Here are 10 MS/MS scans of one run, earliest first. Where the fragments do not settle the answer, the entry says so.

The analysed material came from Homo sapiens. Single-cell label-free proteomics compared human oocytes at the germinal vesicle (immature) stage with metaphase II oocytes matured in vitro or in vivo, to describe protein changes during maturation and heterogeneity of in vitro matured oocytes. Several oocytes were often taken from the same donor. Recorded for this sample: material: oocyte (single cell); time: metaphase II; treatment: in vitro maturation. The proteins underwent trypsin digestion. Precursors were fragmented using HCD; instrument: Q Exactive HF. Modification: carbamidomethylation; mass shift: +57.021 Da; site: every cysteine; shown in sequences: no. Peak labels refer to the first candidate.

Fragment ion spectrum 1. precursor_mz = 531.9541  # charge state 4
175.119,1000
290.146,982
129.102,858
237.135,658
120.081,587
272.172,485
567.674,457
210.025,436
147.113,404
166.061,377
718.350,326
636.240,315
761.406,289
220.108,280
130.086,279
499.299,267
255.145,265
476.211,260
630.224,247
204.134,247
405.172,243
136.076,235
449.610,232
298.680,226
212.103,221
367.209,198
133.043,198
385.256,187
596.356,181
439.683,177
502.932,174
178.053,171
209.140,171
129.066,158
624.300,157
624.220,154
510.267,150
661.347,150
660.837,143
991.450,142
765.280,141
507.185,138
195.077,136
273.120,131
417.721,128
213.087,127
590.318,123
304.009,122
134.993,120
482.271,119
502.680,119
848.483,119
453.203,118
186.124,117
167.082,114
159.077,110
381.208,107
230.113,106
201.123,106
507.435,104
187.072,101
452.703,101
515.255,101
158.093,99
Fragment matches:
- 175.119: y1
- 290.146: y2
- 405.172: y3
- 476.211: y4
- 636.240: y5
- 765.280: y6
- 439.683: y7(2+)
- 991.450: y8
- 630.224: y15(3+)
- 507.185: y16(4+)
- 237.135: b2
- 567.674: b9(2+)
- 624.220: b10(2+)
- 158.093: y1-NH3
- 273.120: y2-NH3
- 209.140: a2
- 133.043: imm. C(cam)
- 507.435: y16(4+) isotope
Assignment: VHTECCHGDLLECADDR with a potassium ion in place of a proton (+37.956 Da) (unlocalised), fairly high

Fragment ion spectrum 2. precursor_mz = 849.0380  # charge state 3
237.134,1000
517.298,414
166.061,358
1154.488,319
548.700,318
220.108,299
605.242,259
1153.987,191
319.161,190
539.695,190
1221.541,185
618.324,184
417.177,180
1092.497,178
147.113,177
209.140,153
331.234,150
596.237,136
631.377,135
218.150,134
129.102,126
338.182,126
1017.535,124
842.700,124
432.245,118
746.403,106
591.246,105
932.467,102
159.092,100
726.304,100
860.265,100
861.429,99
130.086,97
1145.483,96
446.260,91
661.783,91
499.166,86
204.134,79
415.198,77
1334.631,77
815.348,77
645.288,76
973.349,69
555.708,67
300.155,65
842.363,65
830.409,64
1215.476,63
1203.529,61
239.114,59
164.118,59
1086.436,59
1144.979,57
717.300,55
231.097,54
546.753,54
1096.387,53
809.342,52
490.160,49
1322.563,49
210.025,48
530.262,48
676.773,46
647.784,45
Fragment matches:
- 147.113: y1
- 815.348: b9
- 1096.387: b11
- 726.304: b14(2+)
- 129.102: y1-H2O
- 130.086: y1-NH3
- 717.300: b14-H2O(2+)
Assignment: NETGGGEGIEVLKNEPYEKDGEK with an iron(III) ion in place of three protons (+52.911 Da); the site is not settled, low or THLRSHTGEKPYMCEHEGCSK via the M+1 peak, very low
More than one peptide fits the precursor and some of the fragments.

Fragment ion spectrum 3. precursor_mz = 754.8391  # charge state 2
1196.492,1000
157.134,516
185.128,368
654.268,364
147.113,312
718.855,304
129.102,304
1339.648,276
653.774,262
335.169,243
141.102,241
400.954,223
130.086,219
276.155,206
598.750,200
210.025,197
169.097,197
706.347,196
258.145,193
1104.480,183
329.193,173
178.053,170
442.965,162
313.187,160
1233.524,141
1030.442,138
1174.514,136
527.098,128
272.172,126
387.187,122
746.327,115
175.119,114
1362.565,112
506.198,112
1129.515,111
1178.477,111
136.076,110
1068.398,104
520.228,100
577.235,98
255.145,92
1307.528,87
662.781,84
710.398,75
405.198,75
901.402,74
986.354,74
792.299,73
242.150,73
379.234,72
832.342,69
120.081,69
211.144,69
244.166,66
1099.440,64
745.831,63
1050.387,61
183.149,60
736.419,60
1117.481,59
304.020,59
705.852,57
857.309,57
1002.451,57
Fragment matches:
- 147.113: y1
- 276.155: y2
- 405.198: y3
- 520.228: y4
- 986.354: y8
- 1099.440: y9
- 1196.492: y10
- 598.750: y10(2+)
- 662.781: y11(2+)
- 185.128: b2
- 313.187: b3
- 1104.480: b10
- 1233.524: b11
- 1362.565: b12
- 129.102: y1-H2O
- 130.086: y1-NH3
- 258.145: y2-H2O
- 387.187: y3-H2O
- 1178.477: y10-H2O
- 1307.528: y11-NH3
- 653.774: y11-H2O(2+)
- 654.268: y11-NH3(2+)
- 157.134: a2
- 745.831: parent-H2O(2+)
- 746.327: parent-NH3(2+)
- 183.149: PL-CO internal
- 211.144: PL internal
- 242.150: LQ internal
Assignment: ALQPLEEGEDEEK with a sodium ion in place of a proton (+21.982 Da); the site is not settled, fairly high

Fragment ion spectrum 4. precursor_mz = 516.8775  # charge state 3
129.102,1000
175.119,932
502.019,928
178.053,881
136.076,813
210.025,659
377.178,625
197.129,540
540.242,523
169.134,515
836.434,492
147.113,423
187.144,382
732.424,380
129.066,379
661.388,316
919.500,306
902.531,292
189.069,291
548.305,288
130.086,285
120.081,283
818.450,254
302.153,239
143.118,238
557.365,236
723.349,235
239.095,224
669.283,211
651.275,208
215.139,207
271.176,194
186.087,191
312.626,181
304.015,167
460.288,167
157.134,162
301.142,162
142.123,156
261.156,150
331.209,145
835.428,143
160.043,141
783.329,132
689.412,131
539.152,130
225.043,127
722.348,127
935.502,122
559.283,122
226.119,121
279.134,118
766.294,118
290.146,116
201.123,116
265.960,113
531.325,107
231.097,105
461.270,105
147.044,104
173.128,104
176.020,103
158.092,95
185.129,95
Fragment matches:
- 175.119: y1
- 290.146: y2
- 377.178: y3
- 540.242: y4
- 669.283: y5
- 783.329: y6
- 129.066: b2
- 186.087: b3
- 766.294: b8
- 651.275: y5-H2O
- 158.092: a3
- 136.076: imm. Y
Assignment: AGGIETIANEYSDR with an iron(III) ion in place of three protons (+52.911 Da) (unlocalised), fairly high

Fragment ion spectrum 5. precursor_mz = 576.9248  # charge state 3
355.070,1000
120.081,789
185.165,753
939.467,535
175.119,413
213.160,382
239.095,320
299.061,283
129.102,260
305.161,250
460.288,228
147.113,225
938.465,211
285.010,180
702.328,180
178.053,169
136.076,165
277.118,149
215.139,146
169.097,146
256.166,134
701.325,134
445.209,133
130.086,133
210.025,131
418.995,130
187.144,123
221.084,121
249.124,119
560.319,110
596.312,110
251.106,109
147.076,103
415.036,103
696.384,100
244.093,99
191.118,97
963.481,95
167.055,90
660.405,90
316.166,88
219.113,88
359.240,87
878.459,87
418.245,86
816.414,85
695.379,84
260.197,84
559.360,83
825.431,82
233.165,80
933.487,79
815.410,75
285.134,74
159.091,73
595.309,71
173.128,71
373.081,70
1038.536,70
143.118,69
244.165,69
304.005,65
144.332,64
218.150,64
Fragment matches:
- 175.119: y1
- 359.240: y3
- 460.288: y4
- 559.360: y5
- 660.405: y6
- 251.106: b4(2+)
- 120.081: imm. F
Assignment: FSHEEIAMATVTALR with an iron(III) ion in place of three protons (+52.911 Da) (unlocalised), low

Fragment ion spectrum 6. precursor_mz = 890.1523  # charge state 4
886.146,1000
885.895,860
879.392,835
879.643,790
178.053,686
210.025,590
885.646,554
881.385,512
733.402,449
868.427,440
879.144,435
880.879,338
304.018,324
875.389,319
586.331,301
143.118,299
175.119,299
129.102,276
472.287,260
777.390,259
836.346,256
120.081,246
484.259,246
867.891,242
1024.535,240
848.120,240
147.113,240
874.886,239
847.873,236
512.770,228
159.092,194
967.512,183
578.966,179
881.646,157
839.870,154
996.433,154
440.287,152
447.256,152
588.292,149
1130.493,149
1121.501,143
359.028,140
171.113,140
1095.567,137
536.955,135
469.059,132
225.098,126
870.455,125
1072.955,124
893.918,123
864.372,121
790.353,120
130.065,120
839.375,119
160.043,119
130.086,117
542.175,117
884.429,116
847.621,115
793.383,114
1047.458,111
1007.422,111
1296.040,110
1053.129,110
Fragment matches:
- 175.119: y1
- 472.287: y4
- 586.331: y5
- 733.402: y6
- 870.455: y7
- 967.512: y8
- 484.259: y8(2+)
- 1024.535: y9
- 512.770: y9(2+)
- 1095.567: y10
- 893.918: y17(2+)
- 996.433: y27(3+)
- 1053.129: y29(3+)
- 847.621: y31(4+)
- 171.113: b2
- 1296.040: b25(2+)
- 864.372: b25(3+)
- 143.118: a2
- 885.646: parent-H2O(4+)
- 885.895: parent-NH3(4+)
- 120.081: imm. F
- 847.873: y31(4+) isotope
- 848.120: y31(4+) 2nd isotope
- 886.146: parent-NH3(4+) isotope
Assignment: GLTEGLHGFHVHEFGDNTAGCTSAGPHFNPLSR with a potassium ion in place of a proton (+37.956 Da); the site is not settled, low

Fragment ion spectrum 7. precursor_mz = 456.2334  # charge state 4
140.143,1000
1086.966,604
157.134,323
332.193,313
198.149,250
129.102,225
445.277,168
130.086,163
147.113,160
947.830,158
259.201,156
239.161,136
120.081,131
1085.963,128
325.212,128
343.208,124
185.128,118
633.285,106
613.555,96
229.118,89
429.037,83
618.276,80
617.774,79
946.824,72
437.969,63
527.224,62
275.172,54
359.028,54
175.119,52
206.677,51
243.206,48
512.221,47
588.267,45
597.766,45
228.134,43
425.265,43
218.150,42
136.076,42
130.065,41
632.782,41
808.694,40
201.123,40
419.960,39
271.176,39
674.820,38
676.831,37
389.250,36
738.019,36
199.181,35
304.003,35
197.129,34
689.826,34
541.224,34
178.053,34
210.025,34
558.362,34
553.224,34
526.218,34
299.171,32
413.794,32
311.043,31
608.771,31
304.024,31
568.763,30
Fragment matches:
- 147.113: y1
- 218.150: y2
- 275.172: y3
- 332.193: y4
- 445.277: y5
- 558.362: y6
- 185.128: b2
- 632.782: b11(2+)
- 129.102: y1-H2O
- 130.086: y1-NH3
- 201.123: y2-NH3
- 157.134: a2
- 228.134: LGG internal
- 299.171: LGGA internal
- 120.081: imm. F
Assignment: ALESPERPFLAILGGAK with an iron(III) ion in place of three protons (+52.911 Da); the site is not settled, low

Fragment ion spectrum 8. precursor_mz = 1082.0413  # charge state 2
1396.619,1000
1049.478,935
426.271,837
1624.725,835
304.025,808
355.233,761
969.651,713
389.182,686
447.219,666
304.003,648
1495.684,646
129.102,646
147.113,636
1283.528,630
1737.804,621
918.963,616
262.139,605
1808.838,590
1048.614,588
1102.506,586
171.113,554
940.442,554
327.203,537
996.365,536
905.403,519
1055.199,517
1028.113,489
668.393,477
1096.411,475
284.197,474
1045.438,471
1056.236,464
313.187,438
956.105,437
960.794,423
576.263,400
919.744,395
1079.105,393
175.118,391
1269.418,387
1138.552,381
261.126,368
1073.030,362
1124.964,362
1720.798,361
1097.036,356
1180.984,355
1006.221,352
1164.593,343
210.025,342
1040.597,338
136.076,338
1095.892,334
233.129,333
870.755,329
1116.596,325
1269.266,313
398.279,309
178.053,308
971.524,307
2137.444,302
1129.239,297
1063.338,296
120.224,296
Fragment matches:
- 147.113: y1
- 262.139: y2
- 447.219: y4
- 576.263: y5
- 1283.528: y11
- 1396.619: y12
- 1495.684: y13
- 1624.725: y14
- 1737.804: y15
- 1808.838: y16
- 940.442: y17(2+)
- 171.113: b2
- 284.197: b3
- 355.233: b4
- 426.271: b5
- 668.393: b7
- 129.102: y1-H2O
- 1720.798: y15-NH3
- 1073.030: parent-H2O(2+)
- 327.203: AIAA internal
Assignment: VAIAALEVLEEENLAENADK + a sodium ion in place of a proton (+21.982 Da) (site open), fairly high

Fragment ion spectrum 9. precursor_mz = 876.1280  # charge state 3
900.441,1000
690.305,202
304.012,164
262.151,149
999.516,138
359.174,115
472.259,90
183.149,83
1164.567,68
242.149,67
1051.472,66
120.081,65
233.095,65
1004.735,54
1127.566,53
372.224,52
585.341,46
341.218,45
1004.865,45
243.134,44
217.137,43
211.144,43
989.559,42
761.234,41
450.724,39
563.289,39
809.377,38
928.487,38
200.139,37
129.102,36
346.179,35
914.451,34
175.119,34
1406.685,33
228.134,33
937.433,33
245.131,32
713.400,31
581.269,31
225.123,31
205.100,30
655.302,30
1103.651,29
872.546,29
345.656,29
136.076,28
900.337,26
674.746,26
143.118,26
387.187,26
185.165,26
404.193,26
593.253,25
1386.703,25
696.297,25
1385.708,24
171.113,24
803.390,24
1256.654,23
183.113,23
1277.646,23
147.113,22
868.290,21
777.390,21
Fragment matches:
- 175.119: y1
- 262.151: y2
- 593.253: y5
- 690.305: y6
- 345.656: y6(2+)
- 803.390: y7
- 900.441: y8
- 450.724: y8(2+)
- 1127.566: y10
- 245.131: b2
- 359.174: b3
- 472.259: b4
- 585.341: b5
- 713.400: b6
- 928.487: b9
- 1385.708: b14
- 217.137: a2
- 143.118: GL-CO internal
- 171.113: GL internal
- 183.149: PL-CO internal
- 200.139: IN-CO internal
- 211.144: PL internal
- 225.123: LE-H2O internal
- 228.134: IN internal
- 242.149: LQ internal
- 243.134: LE internal
- 341.218: INL internal
- 387.187: SGLE internal
- 1386.703: b14 isotope
Assignment: MINLLQSGAASGLELQVPLPSEDSR via the M+1 peak, high
Calculated mass: 2624.3480 Da
Intensity explained: 62%
Cleavages seen: 14 of 24
Residues whose order the peaks leave open: M1-I2, S7-A9, A10-E14, Q16-V17, S21-D23

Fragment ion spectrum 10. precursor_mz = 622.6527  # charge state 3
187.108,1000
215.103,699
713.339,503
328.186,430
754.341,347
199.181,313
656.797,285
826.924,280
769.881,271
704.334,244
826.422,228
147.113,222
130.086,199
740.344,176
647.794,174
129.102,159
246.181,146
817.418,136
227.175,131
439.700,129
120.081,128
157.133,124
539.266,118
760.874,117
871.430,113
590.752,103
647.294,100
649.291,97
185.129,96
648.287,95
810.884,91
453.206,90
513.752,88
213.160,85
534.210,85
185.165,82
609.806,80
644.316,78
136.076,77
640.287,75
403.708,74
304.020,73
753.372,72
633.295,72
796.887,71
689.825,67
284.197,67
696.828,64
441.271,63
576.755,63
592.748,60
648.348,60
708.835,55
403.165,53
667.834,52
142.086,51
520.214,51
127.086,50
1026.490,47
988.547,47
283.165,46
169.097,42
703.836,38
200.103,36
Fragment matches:
- 147.113: y1
- 246.181: y2
- 988.547: y9
- 656.797: y13(2+)
- 713.339: y14(2+)
- 769.881: y15(2+)
- 826.422: y16(2+)
- 215.103: b2
- 328.186: b3
- 441.271: b4
- 129.102: y1-H2O
- 130.086: y1-NH3
- 647.794: y13-H2O(2+)
- 648.287: y13-NH3(2+)
- 704.334: y14-H2O(2+)
- 760.874: y15-H2O(2+)
- 817.418: y16-H2O(2+)
- 187.108: a2
- 185.165: VL-CO internal
- 199.181: LI-CO internal
- 213.160: VL internal
- 227.175: LI internal
- 284.197: ILG internal
- 403.165: LCE internal
- 826.924: y16(2+) isotope
Assignment: DVLILGGGDGGILCEIVK and a potassium ion in place of a proton (+37.956 Da), position not fixed by the fragments, low